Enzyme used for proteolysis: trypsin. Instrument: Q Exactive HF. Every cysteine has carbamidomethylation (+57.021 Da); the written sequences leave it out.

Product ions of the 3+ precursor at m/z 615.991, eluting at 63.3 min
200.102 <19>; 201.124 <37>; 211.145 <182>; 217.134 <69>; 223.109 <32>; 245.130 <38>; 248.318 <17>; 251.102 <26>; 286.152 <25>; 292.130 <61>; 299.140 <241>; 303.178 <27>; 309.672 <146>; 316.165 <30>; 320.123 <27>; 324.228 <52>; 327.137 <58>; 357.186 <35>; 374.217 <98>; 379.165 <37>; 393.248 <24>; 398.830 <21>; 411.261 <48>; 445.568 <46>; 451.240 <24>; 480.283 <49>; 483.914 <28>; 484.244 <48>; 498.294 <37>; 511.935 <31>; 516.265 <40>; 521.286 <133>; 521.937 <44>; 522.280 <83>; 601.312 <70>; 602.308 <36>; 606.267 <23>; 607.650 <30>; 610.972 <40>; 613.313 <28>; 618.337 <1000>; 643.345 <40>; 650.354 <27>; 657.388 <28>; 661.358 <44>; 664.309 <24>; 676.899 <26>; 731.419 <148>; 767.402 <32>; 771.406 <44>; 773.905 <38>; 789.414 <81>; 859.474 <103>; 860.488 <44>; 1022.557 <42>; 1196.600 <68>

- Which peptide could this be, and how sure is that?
  YYPLLSSYQLPFAQR (0.99)

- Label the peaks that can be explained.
  303.178 y2, 374.217 y3, 521.286 y4, 618.337 y5, 309.672 y5²⁺, 731.419 y6, 859.474 y7, 1022.557 y8, 1196.600 y10, 327.137 b2, 650.354 b5, 286.152 y2-NH3, 357.186 y3-NH3, 601.312 y5-NH3, 299.140 a2, 200.102 AQ internal, 201.124 LS internal, 211.145 PL internal, 217.134 PF-CO internal, 223.109 SY-CO internal, 245.130 PF internal, 251.102 SY internal, 292.130 YQ internal, 316.165 PFA internal, 324.228 PLL internal, 411.261 PLLS internal, 498.294 PLLSS internal, 661.358 PLLSSY internal

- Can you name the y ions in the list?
  y2, y3, y4, y5, y6, y7, y8 and y10.